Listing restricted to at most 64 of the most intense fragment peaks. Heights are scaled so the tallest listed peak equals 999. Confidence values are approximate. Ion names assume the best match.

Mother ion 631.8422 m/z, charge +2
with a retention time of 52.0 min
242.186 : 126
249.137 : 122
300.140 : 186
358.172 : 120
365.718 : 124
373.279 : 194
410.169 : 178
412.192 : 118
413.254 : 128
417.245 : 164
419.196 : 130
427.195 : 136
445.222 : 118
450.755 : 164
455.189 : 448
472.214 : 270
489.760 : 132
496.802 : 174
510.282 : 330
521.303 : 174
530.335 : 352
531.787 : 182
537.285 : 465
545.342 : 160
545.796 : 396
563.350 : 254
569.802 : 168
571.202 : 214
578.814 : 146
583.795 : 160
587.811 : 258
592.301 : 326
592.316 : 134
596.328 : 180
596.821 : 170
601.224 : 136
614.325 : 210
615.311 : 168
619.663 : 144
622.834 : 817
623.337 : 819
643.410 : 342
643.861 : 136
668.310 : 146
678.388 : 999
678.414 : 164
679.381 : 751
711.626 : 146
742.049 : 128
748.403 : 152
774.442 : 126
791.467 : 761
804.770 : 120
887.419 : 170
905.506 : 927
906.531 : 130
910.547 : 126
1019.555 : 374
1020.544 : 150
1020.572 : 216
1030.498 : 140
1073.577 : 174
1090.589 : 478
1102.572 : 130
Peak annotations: 373.279 is y3 +LLK | 563.350 is y4 +W[+3.9949] | 678.388 is y5 +D | 791.467 is y6 +L | 905.506 is y7 +N | 1019.555 is y8 +N | 510.282 is y8(2+) | 1090.589 is y9 +A | 545.796 is y9(2+) | 596.328 is y10(2+) +T | 358.172 is b4 | 472.214 is b5 +N | 242.186 is y2-H2O | 545.342 is y4-H2O | 774.442 is y6-NH3 | 1073.577 is y9-NH3 | 537.285 is y9-NH3(2+) | 587.811 is y10-NH3(2+) | 455.189 is b5-NH3 | 622.834 is parent-H2O(2+) | 623.337 is parent-NH3(2+)
First choice: ATANNLDW[+3.9949]LLK (prob. 90%)
PTMs: oxidation to kynurenine on W8 | Molecular formula: C56H91N15O18 | Calculated monoisotopic mass: 1261.6667 Da | Intensity explained: 53% | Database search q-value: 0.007 | Order taken from the database: L9-K11

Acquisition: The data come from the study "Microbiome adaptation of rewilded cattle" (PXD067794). The sample was sourced from Bos taurus. The study examines the gut microbiome of a herd of rewilded cattle foraging on forest plants, grasses and seaweeds, using metagenomics, metaproteomics and plant DNA sequencing. Faecal samples from one collection period were analysed by metaproteomics to see which forages are digested and how microbial functions look. Protease: trypsin. The data come from timsTOF Pro.